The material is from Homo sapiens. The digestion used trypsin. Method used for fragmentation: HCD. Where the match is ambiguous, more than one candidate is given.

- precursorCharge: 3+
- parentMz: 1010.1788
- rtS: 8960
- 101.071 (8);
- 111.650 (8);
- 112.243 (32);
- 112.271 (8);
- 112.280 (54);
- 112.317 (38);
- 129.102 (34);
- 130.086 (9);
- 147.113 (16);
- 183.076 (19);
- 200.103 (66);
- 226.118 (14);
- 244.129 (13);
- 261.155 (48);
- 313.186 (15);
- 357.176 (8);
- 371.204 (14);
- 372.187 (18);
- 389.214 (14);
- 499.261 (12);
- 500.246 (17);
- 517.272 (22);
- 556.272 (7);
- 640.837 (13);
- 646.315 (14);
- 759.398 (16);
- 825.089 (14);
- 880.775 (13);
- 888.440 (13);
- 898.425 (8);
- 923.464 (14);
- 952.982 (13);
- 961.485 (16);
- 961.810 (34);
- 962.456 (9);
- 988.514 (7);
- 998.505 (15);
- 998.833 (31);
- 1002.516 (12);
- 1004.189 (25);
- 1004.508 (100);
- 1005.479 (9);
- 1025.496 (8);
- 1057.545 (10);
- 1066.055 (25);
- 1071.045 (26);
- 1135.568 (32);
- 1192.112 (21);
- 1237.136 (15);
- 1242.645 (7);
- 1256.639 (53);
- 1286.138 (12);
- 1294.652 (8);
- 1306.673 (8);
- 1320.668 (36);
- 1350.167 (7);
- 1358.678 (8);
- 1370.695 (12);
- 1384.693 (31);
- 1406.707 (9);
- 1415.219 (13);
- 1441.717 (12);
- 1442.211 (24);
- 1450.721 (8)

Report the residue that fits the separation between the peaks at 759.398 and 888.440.
The residue mass of glutamate (E) is 129.043, which matches the gap of 129.042.

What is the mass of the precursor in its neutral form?
The expression (m/z − 1.00728) × 3 evaluates to 3027.515 Da.

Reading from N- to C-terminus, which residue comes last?
K, lysine.

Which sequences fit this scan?
#1 AQLQDLNDRFASFIERVHELEQQNK (99%)

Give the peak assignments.
y_1 147.113, y_2 261.155, y_3 389.214, y_4 517.272, y_5 646.315, y_6 759.398, y_7 888.440, y_8 1025.496, y_10^2 640.837, y_17^2 1066.055, y_20^2 1237.136, y_21^2 1294.652, y_22^2 1358.678, y_23^2 1415.219, b_2 200.103, b_3 313.186, b_5 556.272, b_8 898.425, b_16^2 952.982, b_17^2 1002.516, b_18^2 1071.045, b_19^2 1135.568, b_20^2 1192.112, b_21^2 1256.639, b_22^2 1320.668, b_23^2 1384.693, b_24^2 1441.717, y_1-H2O 129.102, y_1-NH3 130.086, y_2-NH3 244.129, y_3-H2O 371.204, y_3-NH3 372.187, y_4-H2O 499.261, y_4-NH3 500.246, y_17-NH3^2 1057.545, y_21-NH3^2 1286.138, y_22-NH3^2 1350.167, y_23-NH3^2 1406.707, b_2-NH3 183.076, prec-NH3^3 1004.508, int(LQD) 357.176, immonium Q 101.071, b_24^2 M+1 1442.211

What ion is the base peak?
The annotation at m/z 1004.508 is prec-NH3^3, which stands for the whole peptide after loss of ammonia.

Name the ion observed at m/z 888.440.
Peak m/z 888.440 -> y_7: the last 7 residues (ELEQQNK), charge 1+.